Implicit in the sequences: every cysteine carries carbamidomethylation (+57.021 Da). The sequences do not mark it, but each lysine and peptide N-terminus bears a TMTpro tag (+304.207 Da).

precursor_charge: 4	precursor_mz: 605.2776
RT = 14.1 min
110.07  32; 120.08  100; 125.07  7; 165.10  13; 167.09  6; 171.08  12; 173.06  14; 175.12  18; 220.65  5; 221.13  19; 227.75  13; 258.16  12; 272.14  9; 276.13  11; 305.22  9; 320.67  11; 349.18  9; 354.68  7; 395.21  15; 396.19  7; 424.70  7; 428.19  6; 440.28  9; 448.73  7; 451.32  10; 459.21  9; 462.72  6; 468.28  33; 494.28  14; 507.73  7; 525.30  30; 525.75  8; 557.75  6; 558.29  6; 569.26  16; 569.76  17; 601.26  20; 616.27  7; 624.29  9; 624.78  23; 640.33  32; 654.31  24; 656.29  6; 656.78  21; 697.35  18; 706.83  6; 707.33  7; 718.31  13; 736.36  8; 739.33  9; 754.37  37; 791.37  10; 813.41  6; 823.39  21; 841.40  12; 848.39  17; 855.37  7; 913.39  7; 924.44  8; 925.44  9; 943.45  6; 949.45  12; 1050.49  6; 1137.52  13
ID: YGDGGSTFQSTTGHCVHM[Oxidation]R
Conf.: firm, 99%
Modifications: oxidation on M18; Chemical formula: C94[13C]7H153N29[15N]2O34S2; Explained intensity: 75%; Bond coverage: 13 of 18; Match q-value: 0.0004; Protein: Heterogeneous nuclear ribonucleoprotein H (HNRNPH1, P31943); Protein positions: 276-294; Order taken from the database: T7-Q9, T11-G13, H17-M18
Ion assignments: y1 = 175.12; y3 = 459.21; y4 = 558.29; y5 = 718.31; y6 = 855.37; y6^2 = 428.19; y9^2 = 557.75; y10^2 = 601.26; b1 = 468.28; b2 = 525.30; b3 = 640.33; b4 = 697.35; b5 = 754.37; b6 = 841.40; y2-CH4SO = 258.16; y3-CH4SO = 395.21; y4-CH4SO = 494.28; y5-CH4SO = 654.31; y6-CH4SO = 791.37; y6-CH4SO^2 = 396.19; y7-CH4SO = 848.39; y8-CH4SO = 949.45; y9-CH4SO = 1050.49; y9-CH4SO^2 = 525.75; y10-CH4SO = 1137.52; y10-CH4SO^2 = 569.26; y11-H2O^2 = 656.29; y11-NH3^2 = 656.78; b5-H2O = 736.36; b6-H2O = 823.39; b7-H2O = 924.44; a1 = 440.28; a6 = 813.41; int. GD = 173.06; int. FQ = 276.13; H immonium = 110.07; F immonium = 120.08; intact tag = 305.22; y10-CH4SO^2 M+1 = 569.76; b7-H2O M+1 = 925.44

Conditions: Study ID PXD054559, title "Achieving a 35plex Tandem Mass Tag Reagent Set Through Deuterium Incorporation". This sample is of Homo sapiens origin. Sample conditions: material: cells. The proteins had been digested by trypsin. Acquired with HCD fragmentation.